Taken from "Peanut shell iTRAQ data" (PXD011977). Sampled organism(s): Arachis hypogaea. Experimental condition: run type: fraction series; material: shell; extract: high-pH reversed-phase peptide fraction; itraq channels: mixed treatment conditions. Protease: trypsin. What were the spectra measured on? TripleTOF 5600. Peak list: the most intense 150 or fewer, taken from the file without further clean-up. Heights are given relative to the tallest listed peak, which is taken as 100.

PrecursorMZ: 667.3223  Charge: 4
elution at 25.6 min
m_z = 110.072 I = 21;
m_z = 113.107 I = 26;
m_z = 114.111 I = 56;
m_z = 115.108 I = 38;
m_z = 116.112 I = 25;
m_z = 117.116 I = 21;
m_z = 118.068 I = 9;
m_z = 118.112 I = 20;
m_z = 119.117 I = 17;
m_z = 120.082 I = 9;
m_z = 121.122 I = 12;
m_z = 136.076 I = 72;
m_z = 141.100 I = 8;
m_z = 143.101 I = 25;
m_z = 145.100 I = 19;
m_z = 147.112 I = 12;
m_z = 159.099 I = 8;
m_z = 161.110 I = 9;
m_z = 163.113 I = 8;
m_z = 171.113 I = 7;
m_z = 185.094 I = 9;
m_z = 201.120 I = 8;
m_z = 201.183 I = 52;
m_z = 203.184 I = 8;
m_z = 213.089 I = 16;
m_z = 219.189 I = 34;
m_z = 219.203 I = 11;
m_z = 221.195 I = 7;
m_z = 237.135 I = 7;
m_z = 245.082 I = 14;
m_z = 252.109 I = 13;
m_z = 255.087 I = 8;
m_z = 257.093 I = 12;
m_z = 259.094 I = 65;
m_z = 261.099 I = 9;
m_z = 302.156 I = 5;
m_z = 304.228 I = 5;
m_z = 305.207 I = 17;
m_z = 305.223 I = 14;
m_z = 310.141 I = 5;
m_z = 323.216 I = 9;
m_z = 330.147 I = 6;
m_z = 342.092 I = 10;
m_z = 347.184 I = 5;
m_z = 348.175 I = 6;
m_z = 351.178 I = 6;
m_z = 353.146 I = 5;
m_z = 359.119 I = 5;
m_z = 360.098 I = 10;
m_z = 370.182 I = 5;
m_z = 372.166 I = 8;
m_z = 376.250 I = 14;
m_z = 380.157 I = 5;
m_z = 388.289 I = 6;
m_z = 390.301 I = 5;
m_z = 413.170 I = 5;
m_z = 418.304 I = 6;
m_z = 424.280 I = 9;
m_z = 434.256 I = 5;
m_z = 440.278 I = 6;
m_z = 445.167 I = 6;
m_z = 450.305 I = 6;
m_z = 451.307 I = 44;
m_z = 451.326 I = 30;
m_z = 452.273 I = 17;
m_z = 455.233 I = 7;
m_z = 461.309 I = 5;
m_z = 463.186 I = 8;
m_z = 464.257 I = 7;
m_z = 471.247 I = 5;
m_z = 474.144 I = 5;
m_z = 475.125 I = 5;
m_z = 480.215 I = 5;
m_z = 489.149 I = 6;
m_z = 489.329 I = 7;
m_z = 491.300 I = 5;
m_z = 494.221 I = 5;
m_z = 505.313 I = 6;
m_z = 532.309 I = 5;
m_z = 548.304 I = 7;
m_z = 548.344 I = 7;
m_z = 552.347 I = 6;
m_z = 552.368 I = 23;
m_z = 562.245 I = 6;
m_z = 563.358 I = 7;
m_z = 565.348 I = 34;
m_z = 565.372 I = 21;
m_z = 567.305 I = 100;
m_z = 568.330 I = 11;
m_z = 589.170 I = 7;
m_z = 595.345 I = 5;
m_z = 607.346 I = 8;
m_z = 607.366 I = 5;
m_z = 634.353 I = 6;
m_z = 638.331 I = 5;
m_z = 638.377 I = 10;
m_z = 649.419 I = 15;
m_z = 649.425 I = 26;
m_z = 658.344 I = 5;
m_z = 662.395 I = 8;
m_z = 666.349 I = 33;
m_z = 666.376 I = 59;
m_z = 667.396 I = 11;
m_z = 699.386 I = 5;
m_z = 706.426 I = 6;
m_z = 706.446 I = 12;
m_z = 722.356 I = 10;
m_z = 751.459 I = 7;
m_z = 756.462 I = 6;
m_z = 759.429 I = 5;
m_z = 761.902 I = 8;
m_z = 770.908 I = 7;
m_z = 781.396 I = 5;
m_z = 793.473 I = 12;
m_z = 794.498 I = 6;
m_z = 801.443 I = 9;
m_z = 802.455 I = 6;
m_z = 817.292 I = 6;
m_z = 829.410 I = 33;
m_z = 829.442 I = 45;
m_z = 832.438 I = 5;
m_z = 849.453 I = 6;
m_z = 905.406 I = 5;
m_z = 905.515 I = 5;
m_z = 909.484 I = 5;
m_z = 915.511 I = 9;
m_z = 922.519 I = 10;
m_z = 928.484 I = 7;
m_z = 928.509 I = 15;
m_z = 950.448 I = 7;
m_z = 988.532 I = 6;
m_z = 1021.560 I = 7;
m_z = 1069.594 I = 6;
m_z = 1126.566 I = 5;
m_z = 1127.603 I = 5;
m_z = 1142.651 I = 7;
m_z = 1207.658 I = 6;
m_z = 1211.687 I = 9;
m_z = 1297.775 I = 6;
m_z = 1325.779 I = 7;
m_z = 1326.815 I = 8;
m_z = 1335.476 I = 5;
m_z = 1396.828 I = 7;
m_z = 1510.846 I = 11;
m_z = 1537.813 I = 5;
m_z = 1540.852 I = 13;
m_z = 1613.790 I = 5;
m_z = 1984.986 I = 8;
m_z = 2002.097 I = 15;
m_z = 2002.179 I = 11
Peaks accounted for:
- b2, 567.31
- imm Y, 136.08
- tag reporter, 114.11
- b4, 829.44
- tag reporter, 115.11
- tag reporter, 113.11
- tag reporter, 116.11
- y2, 552.37
- tag reporter, 117.12
- tag reporter, 118.11
- tag reporter, 119.12
- y3, 649.42
- b5, 928.51
- tag reporter, 121.12
- y5, 793.47
- y4, 706.45
- y6, 922.52
- a3, 638.38
- a4, 801.44
- internal-EDDE, 489.15
- internal-NDE, 359.12
Assignment: (+304.21)-FDVYVNDEDDEVESGPTK(+304.21)
Probability correct: 99%
Calculated monoisotopic mass: 2665.2856 Da
Mass error: -9.6 ppm
Share of listed intensity explained: 29%
Bonds covered: 8 of 17
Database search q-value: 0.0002
Source protein: Tyrosinase copper-binding domain-containing protein (Ahy_B10g101017, A0A444WYG1)
Protein positions: 412-429
Observed mass: 2665.260 Da